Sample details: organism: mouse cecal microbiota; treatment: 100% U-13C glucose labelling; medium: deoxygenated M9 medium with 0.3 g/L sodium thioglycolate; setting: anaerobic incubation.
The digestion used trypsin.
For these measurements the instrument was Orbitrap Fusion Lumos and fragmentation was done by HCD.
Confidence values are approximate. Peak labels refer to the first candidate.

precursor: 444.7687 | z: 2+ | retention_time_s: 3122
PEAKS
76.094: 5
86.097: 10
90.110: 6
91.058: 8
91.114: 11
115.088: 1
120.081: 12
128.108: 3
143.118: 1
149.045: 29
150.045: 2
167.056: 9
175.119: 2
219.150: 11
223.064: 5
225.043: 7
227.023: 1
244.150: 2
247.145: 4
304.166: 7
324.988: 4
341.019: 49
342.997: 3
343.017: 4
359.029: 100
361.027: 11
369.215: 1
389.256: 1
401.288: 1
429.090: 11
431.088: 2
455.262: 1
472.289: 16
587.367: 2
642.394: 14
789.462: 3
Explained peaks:
175.119: y1 +R
472.289: y4 +PSL
642.394: y6 +GI
789.462: y7 +F
247.145: b2 +VF
304.166: b3 +G
455.262: y4-NH3
219.150: a2
86.097: immonium L/I
120.081: immonium F
Assignment: VFGIPSLR (very high)
PTMs: none; Elemental formula: C42H69N11O10; Monoisotopic mass: 887.5229 Da; Precursor mass error: -0.0 ppm; Matched intensity: 22%; Cleavages seen: 5 of 7; Observed mass: 887.523 Da; Order not shown by the fragments: P5-L7